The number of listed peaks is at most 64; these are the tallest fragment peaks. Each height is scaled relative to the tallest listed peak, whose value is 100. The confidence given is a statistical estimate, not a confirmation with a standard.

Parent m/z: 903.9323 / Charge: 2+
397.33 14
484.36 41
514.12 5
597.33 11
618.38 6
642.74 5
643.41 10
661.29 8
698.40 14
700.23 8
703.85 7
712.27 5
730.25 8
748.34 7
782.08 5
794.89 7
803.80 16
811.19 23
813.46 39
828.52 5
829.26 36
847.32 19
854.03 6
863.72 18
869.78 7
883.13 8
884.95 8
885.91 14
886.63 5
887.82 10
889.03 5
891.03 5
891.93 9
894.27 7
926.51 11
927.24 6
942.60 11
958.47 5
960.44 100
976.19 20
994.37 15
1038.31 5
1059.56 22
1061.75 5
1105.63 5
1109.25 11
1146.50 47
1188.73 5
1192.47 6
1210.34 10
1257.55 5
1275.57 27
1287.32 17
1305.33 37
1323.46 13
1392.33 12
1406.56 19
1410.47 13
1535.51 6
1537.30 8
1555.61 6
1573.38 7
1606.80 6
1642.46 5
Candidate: TVAEMESVFDTISYSK
Match confidence: confident, 99%
Chemical formula: C79H123N17O29S
Error: +5.9 ppm
Intensity explained: 63%
Measured neutral mass: 1805.850 Da
Residues whose order the peaks leave open: T1-V2, Y14-K16
Annotation:
ion	m/z
y8	960.44
y10	1146.50
y4	484.36
y7	813.46
b8-18	829.26
y11	1275.57
y9	1059.56
y12	1406.56
b8	847.32
y14^2	803.80
b9	994.37
y6	698.40
y3	397.33
b13	1410.47
b12	1323.46
y5	597.33
b10	1109.25
b11	1210.34
b6-18	643.41
b7-18	730.25
b6	661.29
y12^2	703.85
b7	748.34
b14-18	1555.61
y14	1606.80
b11-18	1192.47
y13	1535.51
b5-18	514.12
y11-18	1257.55

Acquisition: Organism of origin: Magallana gigas. Recorded for this sample: material: gill mitochondria. The digestion used trypsin. Spectra were acquired by CID fragmentation. MS2 resolution: low (0.5 m/z tolerance).